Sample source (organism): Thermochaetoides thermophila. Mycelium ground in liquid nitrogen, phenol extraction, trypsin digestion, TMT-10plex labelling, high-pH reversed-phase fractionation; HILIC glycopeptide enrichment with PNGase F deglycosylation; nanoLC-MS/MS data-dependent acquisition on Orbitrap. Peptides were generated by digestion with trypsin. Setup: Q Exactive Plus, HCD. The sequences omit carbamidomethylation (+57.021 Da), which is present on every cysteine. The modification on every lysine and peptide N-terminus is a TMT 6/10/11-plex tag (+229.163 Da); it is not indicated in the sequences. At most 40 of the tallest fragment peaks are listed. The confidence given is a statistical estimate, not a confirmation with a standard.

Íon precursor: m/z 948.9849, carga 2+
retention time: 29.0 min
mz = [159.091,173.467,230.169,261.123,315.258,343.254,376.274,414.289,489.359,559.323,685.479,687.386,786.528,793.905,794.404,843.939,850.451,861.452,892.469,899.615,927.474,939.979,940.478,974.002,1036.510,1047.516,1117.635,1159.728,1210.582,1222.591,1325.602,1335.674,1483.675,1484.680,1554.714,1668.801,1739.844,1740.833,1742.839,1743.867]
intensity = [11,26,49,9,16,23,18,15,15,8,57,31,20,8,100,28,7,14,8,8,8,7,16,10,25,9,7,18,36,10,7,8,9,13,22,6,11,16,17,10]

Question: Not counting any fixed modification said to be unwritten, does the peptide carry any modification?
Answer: The answer is no.

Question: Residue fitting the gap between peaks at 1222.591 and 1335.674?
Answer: That is a gap of 113.083, so it matches leucine or isoleucine (L/I) (residue mass 113.084).

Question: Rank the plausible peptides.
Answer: LAGTDYGEWLGVSSGR (very high, 99%)

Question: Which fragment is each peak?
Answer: W immonium at 159.091, intact tag at 230.169, a1 at 315.258, b1 at 343.254, b2 at 414.289, b5 at 687.386, b6 at 850.451, y8 at 861.452, prec-H2O^2 at 939.979, prec-NH3^2 at 940.478, b8 at 1036.510, y10 at 1047.516, y11 at 1210.582, b9 at 1222.591, y12 at 1325.602, b10 at 1335.674, y14 at 1483.675, y14 isotope at 1484.680, y15 at 1554.714
Apparently also in the isolation window: NEWTKPEEDVPYLTPVLK/3 at m/z 949.20, with y1 at 376.274, y2 at 489.359, y4 at 685.479, y5 at 786.528, y6 at 899.615, b5 at 1117.635, y8 at 1159.728